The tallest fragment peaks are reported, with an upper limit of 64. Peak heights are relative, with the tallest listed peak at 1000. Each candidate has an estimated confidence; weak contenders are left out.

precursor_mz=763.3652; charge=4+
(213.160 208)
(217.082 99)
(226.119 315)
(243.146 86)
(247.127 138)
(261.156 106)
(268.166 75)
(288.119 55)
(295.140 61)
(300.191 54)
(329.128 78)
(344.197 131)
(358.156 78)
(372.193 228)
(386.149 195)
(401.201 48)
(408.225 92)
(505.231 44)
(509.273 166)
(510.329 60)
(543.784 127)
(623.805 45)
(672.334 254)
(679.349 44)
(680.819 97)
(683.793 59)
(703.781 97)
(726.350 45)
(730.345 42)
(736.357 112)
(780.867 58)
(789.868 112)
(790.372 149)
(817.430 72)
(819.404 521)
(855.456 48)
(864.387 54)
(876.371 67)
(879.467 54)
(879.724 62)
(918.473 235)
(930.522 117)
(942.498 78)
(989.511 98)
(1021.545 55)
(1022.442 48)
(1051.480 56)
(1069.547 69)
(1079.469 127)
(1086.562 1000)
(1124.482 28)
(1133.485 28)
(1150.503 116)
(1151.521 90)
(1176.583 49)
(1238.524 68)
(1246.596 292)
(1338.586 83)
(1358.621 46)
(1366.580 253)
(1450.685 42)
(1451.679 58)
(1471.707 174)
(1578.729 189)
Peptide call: VLSEAGSAARFSC(cam)NQPQC(cam)PAVFYTFNK selected as M+1
Confidence in the match: good, 90%
Calculated mass: 3048.4222 Da; Intensity explained: 67%; Organism: Homo sapiens; Measured neutral mass: 3049.432 Da (M+1 peak); Residues the ladder does not order: V1-L2, E4-R10, F11-N14, P16-Q17, N26-K27
Marked peaks: 213.160 b2, 217.082 int(SE), 226.119 int(QP), 243.146 y2-H2O, 261.156 y2, 268.166 int(PAV), 288.119 int(SEA), 300.191 b3, 329.128 int(C(cam)PA), 386.149 int(PQC(cam)), 401.201 y6-H2O²⁺, 408.225 y3, 509.273 y4, 543.784 y9²⁺, 623.805 y10²⁺, 672.334 y5, 679.349 int(PAVFYT), 736.357 y12²⁺, 780.867 b15-H2O²⁺, 789.868 b15²⁺, 790.372 b15²⁺+i, 819.404 y6, 918.473 y7, 942.498 b10, 989.511 y8, 1022.442 b19-NH3²⁺, 1069.547 y9-NH3, 1086.562 y9, 1246.596 y10, 1450.685 b14, 1451.679 b14+i, 1471.707 y12, 1578.729 b15

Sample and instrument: The sample is from Homo sapiens. The sample: strain: U2OS; treatment: hydroxyurea; time: 24 h; extract: His10-SUMO-2 conjugate purification (denaturing). The sample was digested using trypsin. Precursor fragmentation: HCD.